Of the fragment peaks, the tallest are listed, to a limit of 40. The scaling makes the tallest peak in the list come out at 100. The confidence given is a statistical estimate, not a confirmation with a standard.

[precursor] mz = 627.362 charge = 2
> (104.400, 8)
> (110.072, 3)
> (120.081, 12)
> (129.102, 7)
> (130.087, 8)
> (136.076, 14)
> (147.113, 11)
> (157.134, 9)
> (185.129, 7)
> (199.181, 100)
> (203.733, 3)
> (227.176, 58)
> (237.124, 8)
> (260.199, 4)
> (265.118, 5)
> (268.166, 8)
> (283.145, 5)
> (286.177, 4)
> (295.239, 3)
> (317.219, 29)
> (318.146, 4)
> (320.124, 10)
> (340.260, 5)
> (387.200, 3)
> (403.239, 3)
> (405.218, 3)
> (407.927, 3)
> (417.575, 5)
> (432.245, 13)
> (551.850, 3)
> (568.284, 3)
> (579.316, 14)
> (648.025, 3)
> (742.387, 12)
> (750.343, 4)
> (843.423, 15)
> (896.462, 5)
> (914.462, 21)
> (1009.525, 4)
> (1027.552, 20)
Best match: LLLATYFDGLK - high, 99%
Modifications: none
Formula: C61H96N12O16
Calculated mass: 1252.7067 Da
Matched intensity: 88%
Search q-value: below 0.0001
From protein: 5-methyltetrahydropteroyltriglutamate--homocysteine methyltransferase (metE, Q7WKM7)
Position in protein: 244-254
Observed mass: 1252.709 Da
Order not shown by the fragments: none
Fragment annotation: 147.113 -> y1+ | 260.199 -> y2+ | 317.219 -> y3+ | 432.245 -> y4+ | 579.316 -> y5+ | 742.387 -> y6+ | 843.423 -> y7+ | 914.462 -> y8+ | 1027.552 -> y9+ | 227.176 -> b2+ | 340.260 -> b3+ | 129.102 -> y1-H2O+ | 130.087 -> y1-NH3+ | 896.462 -> y8-H2O+ | 1009.525 -> y9-H2O+ | 199.181 -> a2+ | 157.134 -> int LA-CO | 185.129 -> int LA | 237.124 -> int TY-CO | 265.118 -> int TY | 268.166 -> int LAT-H2O | 286.177 -> int LAT | 320.124 -> int FDG | 120.081 -> imm(F) | 136.076 -> imm(Y)

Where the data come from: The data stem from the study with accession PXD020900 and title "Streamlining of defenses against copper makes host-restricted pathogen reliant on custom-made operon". Species sampled: Bordetella bronchiseptica. The sample was digested using trypsin. Run on Q Exactive.